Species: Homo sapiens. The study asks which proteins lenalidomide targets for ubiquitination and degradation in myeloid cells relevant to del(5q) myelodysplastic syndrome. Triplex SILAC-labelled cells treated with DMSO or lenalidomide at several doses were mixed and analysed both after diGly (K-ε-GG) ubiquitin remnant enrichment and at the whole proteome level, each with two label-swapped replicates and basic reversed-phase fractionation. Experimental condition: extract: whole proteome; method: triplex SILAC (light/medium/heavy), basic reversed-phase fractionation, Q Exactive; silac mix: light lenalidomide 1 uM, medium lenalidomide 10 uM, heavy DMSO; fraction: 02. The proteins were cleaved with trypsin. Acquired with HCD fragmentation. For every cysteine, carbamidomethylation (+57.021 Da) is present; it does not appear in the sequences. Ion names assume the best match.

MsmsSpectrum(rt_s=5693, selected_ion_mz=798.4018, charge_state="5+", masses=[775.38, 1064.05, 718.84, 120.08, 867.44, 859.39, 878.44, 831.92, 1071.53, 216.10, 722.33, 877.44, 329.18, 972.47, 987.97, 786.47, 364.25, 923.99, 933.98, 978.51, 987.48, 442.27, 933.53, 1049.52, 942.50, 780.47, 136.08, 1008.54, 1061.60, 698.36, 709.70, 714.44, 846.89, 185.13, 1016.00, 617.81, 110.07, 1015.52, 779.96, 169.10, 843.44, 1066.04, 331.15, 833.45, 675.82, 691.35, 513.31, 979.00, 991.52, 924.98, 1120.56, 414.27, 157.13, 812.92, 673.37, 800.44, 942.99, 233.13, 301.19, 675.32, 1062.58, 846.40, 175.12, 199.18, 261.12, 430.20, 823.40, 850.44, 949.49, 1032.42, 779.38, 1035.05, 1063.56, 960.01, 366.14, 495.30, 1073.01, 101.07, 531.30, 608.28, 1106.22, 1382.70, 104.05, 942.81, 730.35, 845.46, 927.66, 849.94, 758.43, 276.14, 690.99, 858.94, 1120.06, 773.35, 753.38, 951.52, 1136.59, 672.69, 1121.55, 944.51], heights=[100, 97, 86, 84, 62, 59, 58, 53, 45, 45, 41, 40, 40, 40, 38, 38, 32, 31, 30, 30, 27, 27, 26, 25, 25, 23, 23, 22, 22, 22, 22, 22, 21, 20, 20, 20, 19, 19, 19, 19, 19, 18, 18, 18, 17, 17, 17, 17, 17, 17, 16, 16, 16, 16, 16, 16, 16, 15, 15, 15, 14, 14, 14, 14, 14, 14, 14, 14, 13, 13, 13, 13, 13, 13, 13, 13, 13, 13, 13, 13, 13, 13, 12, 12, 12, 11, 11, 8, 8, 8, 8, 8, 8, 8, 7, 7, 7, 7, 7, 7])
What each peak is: 104.05 imm(M), 110.07 imm(H), 136.08 imm(Y), 175.12 y1+, 216.10 b3+, 301.19 a4+, 329.18 b4+, 331.15 internal-CGI, 366.14 internal-SDY, 414.27 a5+, 430.20 y7++, 442.27 b5+, 495.30 b6-H2O+, 513.31 b6+, 608.28 y5+, 617.81 y10++, 675.32 y11++, 675.82 y11++ isotope, 718.84 y12++, 722.33 y6+, 775.38 y13++, 831.92 y14++, 843.44 b9+, 849.94 b17++, 850.44 b17++ isotope, 859.39 y7+, 867.44 y15++, 923.99 y16++, 972.47 y8+, 987.48 b19++
Best hit: SGALLACGIVNSGVRNECDPALALLSDYVLHNSNTMR - 0.99
Molecular formula: C167H275N51O56S3
Precursor mass error: +8.1 ppm
Backbone bonds with an ion: 19 of 36
Protein match: 26S proteasome non-ATPase regulatory subunit 2 (PSMD2, Q13200)
Position in protein: 442-478